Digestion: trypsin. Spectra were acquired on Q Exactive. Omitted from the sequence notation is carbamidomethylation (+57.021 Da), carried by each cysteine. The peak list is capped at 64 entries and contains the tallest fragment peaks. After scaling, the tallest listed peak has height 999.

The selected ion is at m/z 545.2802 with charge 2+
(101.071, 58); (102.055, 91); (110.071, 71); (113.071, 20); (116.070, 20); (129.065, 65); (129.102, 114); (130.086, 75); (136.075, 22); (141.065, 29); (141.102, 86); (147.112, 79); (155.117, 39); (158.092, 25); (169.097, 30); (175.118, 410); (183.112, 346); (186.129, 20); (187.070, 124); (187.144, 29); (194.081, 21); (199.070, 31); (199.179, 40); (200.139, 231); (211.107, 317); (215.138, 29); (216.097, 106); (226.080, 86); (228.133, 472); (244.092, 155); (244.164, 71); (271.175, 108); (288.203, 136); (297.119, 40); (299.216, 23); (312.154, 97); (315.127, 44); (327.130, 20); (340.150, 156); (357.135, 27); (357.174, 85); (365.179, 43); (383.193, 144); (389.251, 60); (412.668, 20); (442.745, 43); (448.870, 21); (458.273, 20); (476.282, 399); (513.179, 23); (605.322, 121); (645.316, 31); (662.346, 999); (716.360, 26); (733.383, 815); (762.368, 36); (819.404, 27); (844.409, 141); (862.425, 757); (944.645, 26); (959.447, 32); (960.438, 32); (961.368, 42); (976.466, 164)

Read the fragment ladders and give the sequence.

Precursor m/z 545.2802, charge 2+, neutral mass 1088.546 Da.

y-ion series, C-terminus onward, starting at 19.018 (water plus a proton):
y1 175.118: +156.100 = R
y2 288.203: +113.085 = L/I
y3 389.251: +101.048 = T
y4 476.282: +87.031 = S
y5 605.322: +129.040 = E
y6 662.346: +57.024 = G
y7 733.383: +71.037 = A
y8 862.425: +129.042 = E
y9 976.466: +114.041 = N
Subtracting the last y ion from MH+: 113.09 = L/I

b ladder as read from the N-terminus, with a proton (1.007) as the base:
b2 228.133: +227.126 = maybe A + R, or L/I + N, or Q + V; order not shown
b3 357.174: +129.041 = E

The assignment is LNEAGESTIR, and calculation gives its mass as 1088.546 Da. The masses do not tell L from I, so that choice is not read from the ladders.

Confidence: 99%
Interpreted peaks:
int AG-CO	101.071
imm(E)	102.055
int AG	129.065
y1-NH3	158.092
y1	175.118
int GE	187.070
int TI-CO	187.144
a2	200.139
b2-NH3	211.107
int TI	215.138
int NE-CO	216.097
int NE-H2O	226.080
b2	228.133
int NE	244.092
y2-NH3	271.175
y2	288.203
int NEA-H2O	297.119
int NEA	315.127
b3-NH3	340.150
b3	357.174
y3	389.251
y4-H2O	458.273
y4	476.282
y5	605.322
y6-NH3	645.316
y6	662.346
y7-NH3	716.360
y7	733.383
y8-H2O	844.409
y8	862.425
y9-NH3	959.447
y9	976.466